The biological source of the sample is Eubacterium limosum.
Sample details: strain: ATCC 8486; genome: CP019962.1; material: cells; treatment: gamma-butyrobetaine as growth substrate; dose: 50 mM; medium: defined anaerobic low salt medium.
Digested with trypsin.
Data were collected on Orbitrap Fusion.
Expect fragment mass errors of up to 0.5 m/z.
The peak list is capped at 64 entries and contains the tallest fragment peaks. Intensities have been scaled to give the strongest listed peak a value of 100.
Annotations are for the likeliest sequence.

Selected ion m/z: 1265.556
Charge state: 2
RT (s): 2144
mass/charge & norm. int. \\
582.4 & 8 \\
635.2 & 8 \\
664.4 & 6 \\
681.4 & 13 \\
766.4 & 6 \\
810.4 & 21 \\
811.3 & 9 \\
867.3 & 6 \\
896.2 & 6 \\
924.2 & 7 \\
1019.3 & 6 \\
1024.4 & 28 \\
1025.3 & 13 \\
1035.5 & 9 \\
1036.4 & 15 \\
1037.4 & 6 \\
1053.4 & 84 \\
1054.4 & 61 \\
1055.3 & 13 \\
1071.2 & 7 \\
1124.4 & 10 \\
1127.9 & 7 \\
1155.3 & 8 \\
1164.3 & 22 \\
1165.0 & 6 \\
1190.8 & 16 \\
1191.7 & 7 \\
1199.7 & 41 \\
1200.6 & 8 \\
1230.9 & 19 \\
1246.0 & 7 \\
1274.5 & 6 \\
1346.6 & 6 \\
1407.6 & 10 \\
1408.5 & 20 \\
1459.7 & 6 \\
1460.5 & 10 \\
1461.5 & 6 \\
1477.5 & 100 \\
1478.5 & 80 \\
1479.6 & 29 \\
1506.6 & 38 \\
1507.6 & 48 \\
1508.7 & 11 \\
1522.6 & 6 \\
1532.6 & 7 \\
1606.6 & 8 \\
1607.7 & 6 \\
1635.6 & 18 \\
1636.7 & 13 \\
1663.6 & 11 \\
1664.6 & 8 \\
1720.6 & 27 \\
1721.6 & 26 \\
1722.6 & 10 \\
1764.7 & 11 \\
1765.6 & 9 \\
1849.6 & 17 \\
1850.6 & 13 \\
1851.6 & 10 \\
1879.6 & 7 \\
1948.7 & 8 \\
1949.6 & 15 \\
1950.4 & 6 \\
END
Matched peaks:
766.4 y6
1024.4 y8 +EE
1477.5 y12
1606.6 y13 +E
1663.6 y14 +G
1720.6 y15 +G
1849.6 y16 +E
1948.7 y17 +V
582.4 b5
681.4 b6 +V
810.4 b7 +E
867.3 b8 +G
924.2 b9 +G
1053.4 b10 +E
1407.6 b13 +PQE
1506.6 b14 +V
1635.6 b15 +E
1764.7 b16 +E
635.2 y5-NH3
1460.5 y12-NH3
664.4 b6-NH3
1035.5 b10-H2O
1036.4 b10-NH3
896.2 a9
811.3 b7 M+1
1025.3 y8 M+1
1037.4 b10-NH3 M+1
1054.4 b10 M+1
1461.5 y12-NH3 M+1
1478.5 y12 M+1
1636.7 b15 M+1
1664.6 y14 M+1
1721.6 y15 M+1
1765.6 b16 M+1
1850.6 y16 M+1
Candidates:
* NPELQVEGGEPQEVEENFDWAN - 90%
Mods: none | Molecular formula: C109H156N28O42 | Monoisotopic mass: 2529.0932 Da | Matched intensity: 66% | Cleavages seen: 10 of 21 | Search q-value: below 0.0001 | Protein's organism: Eubacterium limosum | Observed mass: 2529.097 Da